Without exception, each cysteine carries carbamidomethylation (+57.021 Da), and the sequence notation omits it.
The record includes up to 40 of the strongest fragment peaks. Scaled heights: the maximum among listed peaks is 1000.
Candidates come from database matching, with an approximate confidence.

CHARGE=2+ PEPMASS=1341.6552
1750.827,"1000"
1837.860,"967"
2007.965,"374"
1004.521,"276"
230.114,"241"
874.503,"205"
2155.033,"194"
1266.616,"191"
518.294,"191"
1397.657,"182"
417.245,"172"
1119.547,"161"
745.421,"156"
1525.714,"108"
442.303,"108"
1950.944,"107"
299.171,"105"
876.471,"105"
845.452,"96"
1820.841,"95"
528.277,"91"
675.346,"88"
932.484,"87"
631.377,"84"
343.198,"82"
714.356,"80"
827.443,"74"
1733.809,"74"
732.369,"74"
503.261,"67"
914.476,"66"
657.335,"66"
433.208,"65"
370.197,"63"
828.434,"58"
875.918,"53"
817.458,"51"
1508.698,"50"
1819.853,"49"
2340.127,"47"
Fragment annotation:
| m/z | ion |
|---|---|
| 417.245 | y3 +LER |
| 518.294 | y4 +T |
| 631.377 | y5 +L |
| 745.421 | y6 +N |
| 1004.521 | y8 +QM |
| 1119.547 | y9 +D |
| 1266.616 | y10 +F |
| 1397.657 | y11 +M |
| 1525.714 | y12 +Q |
| 1750.827 | y14 +PQ |
| 875.918 | y14 2+ |
| 1837.860 | y15 +S |
| 1950.944 | y16 +I |
| 2007.965 | y17 +G |
| 2155.033 | y18 +F |
| 2340.127 | y20 +GQ |
| 230.114 | b2 +TQ |
| 343.198 | b3 +L |
| 528.277 | b5 +GQ |
| 675.346 | b6 +F |
| 732.369 | b7 +G |
| 845.452 | b8 +I |
| 932.484 | b9 +S |
| 1508.698 | y12-NH3 |
| 1733.809 | y14-NH3 |
| 1819.853 | y15-H2O |
| 1820.841 | y15-NH3 |
| 657.335 | b6-H2O |
| 714.356 | b7-H2O |
| 827.443 | b8-H2O |
| 828.434 | b8-NH3 |
| 914.476 | b9-H2O |
| 817.458 | a8 |
| 299.171 | internal QLG |
Best match: TQLGQFGISPQQMFDQMNLTLER
Conf.: high
Lower-ranked matches: none close
Mods: none
Molecular formula: C116H184N32O37S2
Monoisotopic mass: 2681.2942 Da
Share of listed intensity explained: 90%
Protein: Slr1915 protein (slr1915, P73113)

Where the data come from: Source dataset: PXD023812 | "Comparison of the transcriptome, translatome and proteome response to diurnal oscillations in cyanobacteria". The sample was prepared from Synechocystis sp. PCC 6803 substr. GT-I. Peptides were produced with trypsin as the protease. Instrument = Q Exactive HF; fragmentation = HCD.